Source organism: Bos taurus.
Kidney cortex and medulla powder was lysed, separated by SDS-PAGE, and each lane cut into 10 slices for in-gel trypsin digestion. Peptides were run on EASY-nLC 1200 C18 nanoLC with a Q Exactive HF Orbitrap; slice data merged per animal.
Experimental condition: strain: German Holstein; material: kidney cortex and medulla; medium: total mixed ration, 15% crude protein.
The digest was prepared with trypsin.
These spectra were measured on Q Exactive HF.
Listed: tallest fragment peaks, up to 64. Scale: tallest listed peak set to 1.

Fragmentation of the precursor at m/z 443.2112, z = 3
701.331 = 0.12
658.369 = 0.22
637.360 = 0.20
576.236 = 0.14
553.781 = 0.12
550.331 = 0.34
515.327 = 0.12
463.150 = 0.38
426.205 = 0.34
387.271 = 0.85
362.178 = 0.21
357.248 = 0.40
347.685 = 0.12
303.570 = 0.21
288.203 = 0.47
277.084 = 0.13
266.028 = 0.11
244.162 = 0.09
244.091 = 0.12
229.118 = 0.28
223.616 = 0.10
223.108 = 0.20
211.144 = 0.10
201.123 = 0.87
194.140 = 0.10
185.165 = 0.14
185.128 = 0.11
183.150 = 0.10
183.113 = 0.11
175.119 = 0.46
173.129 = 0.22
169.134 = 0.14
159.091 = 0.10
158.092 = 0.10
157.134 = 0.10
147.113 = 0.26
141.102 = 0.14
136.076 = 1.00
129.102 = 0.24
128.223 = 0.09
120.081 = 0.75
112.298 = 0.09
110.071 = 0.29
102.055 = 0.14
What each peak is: 175.119 y1 | 288.203 y2 | 387.271 y3 | 194.140 y3(2+) | 550.331 y4 | 637.360 y5 | 277.084 b2 | 463.150 b4 | 576.236 b5 | 158.092 y1-NH3 | 102.055 imm(E) | 136.076 imm(Y)
Possible peptides:
1. M[Oxidation]EDALDSYVIR 0.99
Mods: oxidation on M1
Chemical formula: C56H90N14O21S
Calculated mass: 1326.6126 Da
Backbone bonds with an ion: 8 of 10
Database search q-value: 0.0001
From protein: Propionyl-CoA carboxylase alpha chain, mitochondrial (PCCA, A0A3Q1LYL5)
Protein positions: 466-476
Species: Bos taurus